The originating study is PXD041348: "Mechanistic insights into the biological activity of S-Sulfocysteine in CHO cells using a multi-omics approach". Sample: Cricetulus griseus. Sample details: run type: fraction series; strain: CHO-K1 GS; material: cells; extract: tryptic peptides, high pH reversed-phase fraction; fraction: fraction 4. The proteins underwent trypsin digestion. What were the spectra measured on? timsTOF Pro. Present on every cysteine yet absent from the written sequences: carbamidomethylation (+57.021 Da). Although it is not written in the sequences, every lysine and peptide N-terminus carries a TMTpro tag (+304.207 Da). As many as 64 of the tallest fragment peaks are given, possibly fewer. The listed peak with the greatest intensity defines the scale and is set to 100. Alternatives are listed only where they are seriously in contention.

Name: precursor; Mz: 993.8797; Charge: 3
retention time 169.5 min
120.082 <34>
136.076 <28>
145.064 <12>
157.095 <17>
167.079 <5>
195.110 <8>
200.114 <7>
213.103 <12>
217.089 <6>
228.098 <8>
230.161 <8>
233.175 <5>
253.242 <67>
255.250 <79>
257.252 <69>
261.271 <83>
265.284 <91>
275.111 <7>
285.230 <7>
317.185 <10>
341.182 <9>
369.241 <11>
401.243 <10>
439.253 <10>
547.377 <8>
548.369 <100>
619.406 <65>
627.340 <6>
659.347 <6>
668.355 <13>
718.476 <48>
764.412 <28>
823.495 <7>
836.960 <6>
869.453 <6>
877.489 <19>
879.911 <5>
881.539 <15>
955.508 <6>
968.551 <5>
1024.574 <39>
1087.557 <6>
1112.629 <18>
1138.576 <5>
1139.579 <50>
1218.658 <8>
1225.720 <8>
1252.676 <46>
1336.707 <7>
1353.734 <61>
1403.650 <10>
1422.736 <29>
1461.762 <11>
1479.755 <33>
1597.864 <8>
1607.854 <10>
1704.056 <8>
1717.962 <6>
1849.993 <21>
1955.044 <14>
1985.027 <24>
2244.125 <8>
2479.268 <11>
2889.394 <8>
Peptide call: SGLSDLFDLTSGVGTLSGSYVAPK
Assignment confidence: 99%
Other possibilities: nothing close
Modifications: only the fixed ones
Elemental formula: C121[13C]14H217N27[15N]4O43
Error: +2.5 ppm
Cleavages seen: 13 of 23
Observed mass: 2978.617 Da
Specificity: one end was not made by the enzyme
Fragment annotation:
- 548.369: y2
- 619.406: y3
- 1353.734: b10
- 1139.579: b8
- 718.476: y4
- 1252.676: b9
- 1024.574: b7
- 120.082: Imm-F
- 1479.755: b12-18
- 1422.736: b11-18
- 764.412: b5
- 136.076: Imm-Y
- 1849.993: b16-18
- 877.489: b6
- 1112.629: y8
- 881.539: y5
- 1955.044: b17
- 2244.125: b20-18
- 1225.720: y9